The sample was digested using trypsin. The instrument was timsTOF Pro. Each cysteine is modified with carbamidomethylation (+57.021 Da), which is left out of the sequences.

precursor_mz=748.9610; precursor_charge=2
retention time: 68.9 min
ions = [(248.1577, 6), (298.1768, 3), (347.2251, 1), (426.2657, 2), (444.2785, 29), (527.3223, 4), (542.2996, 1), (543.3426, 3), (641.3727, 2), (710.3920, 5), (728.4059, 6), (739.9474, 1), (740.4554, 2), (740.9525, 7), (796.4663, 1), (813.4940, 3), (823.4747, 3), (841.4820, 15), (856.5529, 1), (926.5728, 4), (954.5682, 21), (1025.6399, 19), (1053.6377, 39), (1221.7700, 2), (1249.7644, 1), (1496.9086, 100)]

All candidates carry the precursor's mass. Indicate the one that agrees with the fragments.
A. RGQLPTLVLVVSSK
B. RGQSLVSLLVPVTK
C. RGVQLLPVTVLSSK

B, i.e. RGQSLVSLLVPVTK.

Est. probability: 0.99
Annotation: 248.16 = y2; 298.18 = int(PVT); 347.23 = y3; 426.27 = y4-18; 444.28 = y4; 527.32 = b10^2+; 542.30 = b5; 543.34 = y5; 641.37 = b6; 710.39 = b7-18; 728.41 = b7; 739.95 = p-18^2+; 740.46 = p-17^2+; 813.49 = a8; 823.47 = b8-18; 841.48 = b8; 856.55 = y8; 926.57 = a9; 954.57 = b9; 1025.64 = a10; 1053.64 = b10; 1249.76 = b12; 1496.91 = p